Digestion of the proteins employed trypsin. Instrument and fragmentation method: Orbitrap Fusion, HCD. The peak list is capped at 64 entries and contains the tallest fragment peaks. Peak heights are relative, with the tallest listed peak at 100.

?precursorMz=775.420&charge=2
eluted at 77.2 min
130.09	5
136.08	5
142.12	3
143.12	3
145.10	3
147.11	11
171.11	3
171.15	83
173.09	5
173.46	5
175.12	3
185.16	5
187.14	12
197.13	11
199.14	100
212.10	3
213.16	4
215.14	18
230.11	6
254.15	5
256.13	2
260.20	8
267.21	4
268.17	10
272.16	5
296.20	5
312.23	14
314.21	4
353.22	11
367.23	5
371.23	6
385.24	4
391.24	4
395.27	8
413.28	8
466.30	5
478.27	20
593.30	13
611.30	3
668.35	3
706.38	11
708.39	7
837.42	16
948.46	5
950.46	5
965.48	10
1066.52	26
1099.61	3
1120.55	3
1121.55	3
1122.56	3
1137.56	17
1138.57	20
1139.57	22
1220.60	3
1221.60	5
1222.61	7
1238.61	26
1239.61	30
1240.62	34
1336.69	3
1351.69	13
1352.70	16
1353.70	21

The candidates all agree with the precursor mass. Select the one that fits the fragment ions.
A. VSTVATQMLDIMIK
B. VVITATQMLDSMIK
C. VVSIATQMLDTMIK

Which one? B, VVITATQMLDSMIK.

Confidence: high
Fragment matches: b2 (199.14) | a2 (171.15) | y11+2i (1240.62) | y11+i (1239.61) | y9 (1066.52) | y11 (1238.61) | y10+2i (1139.57) | y12+2i (1353.70) | y10+i (1138.57) | y4 (478.27) | IT internal (215.14) | y10 (1137.56) | y12+i (1352.70) | y7 (837.42) | b3 (312.23) | y12 (1351.69) | y5 (593.30) | IT-CO internal (187.14) | y6 (706.38) | IT-H2O internal (197.13) | y1 (147.11) | y8 (965.48) | b4 (413.28) | y2 (260.20) | b4-H2O (395.27) | TQ internal (230.11) | TA internal (173.09) | VI-CO internal (185.16) | b5-H2O (466.30) | y8-NH3 (948.46) | y1-NH3 (130.09) | VIT-H2O internal (296.20) | y3 (391.24) | VI internal (213.16) | VIT internal (314.21) | VITA internal (385.24) | TA-CO internal (145.10) | y11-H2O (1220.60) | TQ-H2O internal (212.10)